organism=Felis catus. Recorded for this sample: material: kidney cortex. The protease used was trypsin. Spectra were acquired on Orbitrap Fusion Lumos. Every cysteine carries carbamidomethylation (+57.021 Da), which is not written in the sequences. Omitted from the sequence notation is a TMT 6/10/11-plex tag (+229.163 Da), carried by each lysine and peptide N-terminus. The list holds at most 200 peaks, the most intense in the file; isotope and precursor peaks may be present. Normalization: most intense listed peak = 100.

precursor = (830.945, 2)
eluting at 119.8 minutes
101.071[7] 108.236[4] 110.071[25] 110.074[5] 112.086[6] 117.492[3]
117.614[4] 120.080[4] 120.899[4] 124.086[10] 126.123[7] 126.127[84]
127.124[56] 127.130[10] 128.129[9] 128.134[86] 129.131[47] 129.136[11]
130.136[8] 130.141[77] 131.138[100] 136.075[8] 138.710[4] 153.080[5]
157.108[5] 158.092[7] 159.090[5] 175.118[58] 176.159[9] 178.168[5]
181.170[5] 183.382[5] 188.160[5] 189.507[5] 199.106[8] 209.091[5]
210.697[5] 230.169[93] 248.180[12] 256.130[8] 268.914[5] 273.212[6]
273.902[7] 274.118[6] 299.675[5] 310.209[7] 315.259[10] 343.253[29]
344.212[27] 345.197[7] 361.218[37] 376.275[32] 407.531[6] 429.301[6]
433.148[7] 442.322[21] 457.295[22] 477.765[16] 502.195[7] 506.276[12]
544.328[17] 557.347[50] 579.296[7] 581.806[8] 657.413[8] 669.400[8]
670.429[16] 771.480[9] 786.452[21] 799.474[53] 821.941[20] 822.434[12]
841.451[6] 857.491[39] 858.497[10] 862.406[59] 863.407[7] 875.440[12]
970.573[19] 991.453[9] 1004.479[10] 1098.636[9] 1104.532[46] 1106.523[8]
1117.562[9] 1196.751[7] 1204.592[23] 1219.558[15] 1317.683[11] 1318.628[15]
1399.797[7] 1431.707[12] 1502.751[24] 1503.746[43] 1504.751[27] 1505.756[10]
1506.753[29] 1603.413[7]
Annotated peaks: 101.071 Q immonium; 112.086 R-17 immonium; 126.123 reporter ion; 126.127 reporter ion; 127.124 reporter ion; 127.130 reporter ion; 128.129 reporter ion; 128.134 reporter ion; 129.131 reporter ion; 129.136 reporter ion; 130.136 reporter ion; 130.141 reporter ion; 131.138 reporter ion; 157.108 y1-18; 158.092 y1-17; 175.118 y1; 230.169 intact tag; 344.212 b1; 429.301 a2; 433.148 y3-17; 457.295 b2; 544.328 b3; 657.413 b4; 786.452 b5; 821.941 prec-18^2+; 857.491 b6; 858.497 b6 M+1; 875.440 y7; 970.573 b7; 1004.479 y8; 1098.636 b8; 1117.562 y9; 1204.592 y10; 1317.683 y11
Sequence: NLSLEAIQLCDR
Reliability: high
Competing matches: -
Modified residues: only the fixed ones; Bond coverage: 9 of 11; From protein: Fibronectin type-III domain-containing protein (PHYHIPL, A0ABI7XZC2); Residues: 23-34; Measured neutral mass: 1659.875 Da; Order not fixed by the main ion series: L9-D11